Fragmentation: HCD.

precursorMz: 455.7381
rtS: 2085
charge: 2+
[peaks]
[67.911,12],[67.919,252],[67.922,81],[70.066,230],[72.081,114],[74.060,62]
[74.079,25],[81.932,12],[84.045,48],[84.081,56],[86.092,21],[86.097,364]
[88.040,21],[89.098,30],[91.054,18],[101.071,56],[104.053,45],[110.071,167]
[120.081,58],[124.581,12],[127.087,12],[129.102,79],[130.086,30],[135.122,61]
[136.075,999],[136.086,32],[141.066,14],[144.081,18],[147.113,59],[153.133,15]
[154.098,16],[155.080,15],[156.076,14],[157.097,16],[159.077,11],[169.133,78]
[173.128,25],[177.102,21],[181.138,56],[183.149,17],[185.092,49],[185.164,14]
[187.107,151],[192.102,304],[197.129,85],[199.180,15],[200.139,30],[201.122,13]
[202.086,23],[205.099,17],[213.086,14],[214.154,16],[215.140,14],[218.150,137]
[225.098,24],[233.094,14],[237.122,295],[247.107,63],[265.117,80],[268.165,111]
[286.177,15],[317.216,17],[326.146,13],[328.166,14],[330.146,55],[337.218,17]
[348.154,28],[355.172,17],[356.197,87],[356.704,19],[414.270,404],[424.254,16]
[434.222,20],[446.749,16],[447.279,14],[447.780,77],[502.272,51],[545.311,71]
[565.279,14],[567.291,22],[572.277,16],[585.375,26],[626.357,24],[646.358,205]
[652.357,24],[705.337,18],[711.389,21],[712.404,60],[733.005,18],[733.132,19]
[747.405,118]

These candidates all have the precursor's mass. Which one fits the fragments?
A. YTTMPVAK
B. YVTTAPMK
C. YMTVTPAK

A. A count of matched b and y ions gives 8 for A, 2 for B and 3 for C.

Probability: 0.99
Ion assignments: 136.075 = Y immonium, 414.270 = y_4+, 237.122 = a_2+, 70.066 = P immonium, 646.358 = y_6+, 218.150 = y_2+, 747.405 = y_7+, 72.081 = V immonium, 268.165 = int. PVA, 197.129 = int. PV, 265.117 = b_2+, 129.102 = y_1-H2O+, 169.133 = int. PV-CO, 545.311 = y_5+, 247.107 = b_2-H2O+, 74.060 = T immonium, 147.113 = y_1+, 84.081 = K-NH3 immonium, 330.146 = int. TMP, 104.053 = M immonium, 130.086 = y_1-NH3+, 200.139 = y_2-H2O+, 348.154 = b_3-H2O+, 205.099 = int. TM-CO, 317.216 = y_3+, 328.166 = int. MPV, 233.094 = int. TM, 201.122 = y_2-NH3+